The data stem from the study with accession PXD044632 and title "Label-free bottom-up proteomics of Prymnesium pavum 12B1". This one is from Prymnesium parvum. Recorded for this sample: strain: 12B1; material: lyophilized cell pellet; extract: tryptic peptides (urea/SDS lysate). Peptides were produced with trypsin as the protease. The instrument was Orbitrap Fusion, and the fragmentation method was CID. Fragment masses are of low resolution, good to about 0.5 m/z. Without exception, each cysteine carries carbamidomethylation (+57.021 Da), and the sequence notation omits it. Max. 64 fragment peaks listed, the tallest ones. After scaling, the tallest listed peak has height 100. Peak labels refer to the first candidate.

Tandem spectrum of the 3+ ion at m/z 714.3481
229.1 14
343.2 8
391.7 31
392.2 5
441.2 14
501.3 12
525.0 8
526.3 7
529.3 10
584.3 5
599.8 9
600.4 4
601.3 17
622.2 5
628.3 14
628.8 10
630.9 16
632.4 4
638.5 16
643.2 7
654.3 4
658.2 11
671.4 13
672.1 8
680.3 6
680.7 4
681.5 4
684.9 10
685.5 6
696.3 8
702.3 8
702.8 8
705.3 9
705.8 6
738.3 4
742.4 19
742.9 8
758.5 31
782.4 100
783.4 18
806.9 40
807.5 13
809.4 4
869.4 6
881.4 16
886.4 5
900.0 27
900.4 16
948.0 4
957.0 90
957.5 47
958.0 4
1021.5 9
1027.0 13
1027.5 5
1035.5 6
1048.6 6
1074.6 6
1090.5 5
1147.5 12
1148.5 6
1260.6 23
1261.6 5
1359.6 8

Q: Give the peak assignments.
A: 584.3 y5, 782.4 y7, 391.7 y7²⁺, 881.4 y8, 441.2 y8²⁺, 526.3 y10²⁺, 599.8 y11²⁺, 628.3 y12²⁺, 684.9 y13²⁺, 742.4 y14²⁺, 806.9 y15²⁺, 900.0 y16²⁺, 957.0 y17²⁺, 638.5 y17³⁺, 1021.5 y18²⁺, 229.1 b2, 343.2 b3, 529.3 b4, 658.2 b5, 886.4 b7, 1090.5 b9, 1147.5 b10, 1260.6 b11, 630.9 b11²⁺, 1359.6 b12, 680.3 b12²⁺, 948.0 y17-H2O²⁺, 869.4 b7-NH3, 671.4 b12-H2O²⁺, 501.3 a4, 783.4 y7+i, 1148.5 b10+i, 1261.6 b11+i

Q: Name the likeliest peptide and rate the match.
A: VENWEDLGFGIVPTNGHTR - almost certain, 99%